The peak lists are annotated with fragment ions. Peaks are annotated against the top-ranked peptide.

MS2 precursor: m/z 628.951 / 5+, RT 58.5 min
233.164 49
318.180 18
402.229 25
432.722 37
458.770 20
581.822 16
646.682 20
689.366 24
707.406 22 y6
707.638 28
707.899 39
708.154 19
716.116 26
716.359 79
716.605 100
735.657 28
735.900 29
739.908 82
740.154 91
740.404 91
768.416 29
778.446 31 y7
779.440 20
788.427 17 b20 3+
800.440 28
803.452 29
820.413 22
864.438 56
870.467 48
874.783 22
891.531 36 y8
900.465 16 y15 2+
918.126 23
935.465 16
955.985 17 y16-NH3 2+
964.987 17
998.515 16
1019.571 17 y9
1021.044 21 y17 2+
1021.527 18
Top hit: ALEVIRPAHILQEKEEQHQLAVNAYLK
Probability: 60%
Also possible: something unlisted [40%]
Precursor neutral mass: 3139.719 Da

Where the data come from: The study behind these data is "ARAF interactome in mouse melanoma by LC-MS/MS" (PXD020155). Sample from Mus musculus. Sample conditions: strain: NRAS-mutated mouse melanoma cells; material: cultured melanoma cells; medium: HAM F-12 with 10% fetal bovine serum; extract: anti-ARAF immunoprecipitation, on-bead tryptic digest. The digestion used trypsin. Fragment spectra were generated by HCD and measured on Q Exactive HF-X.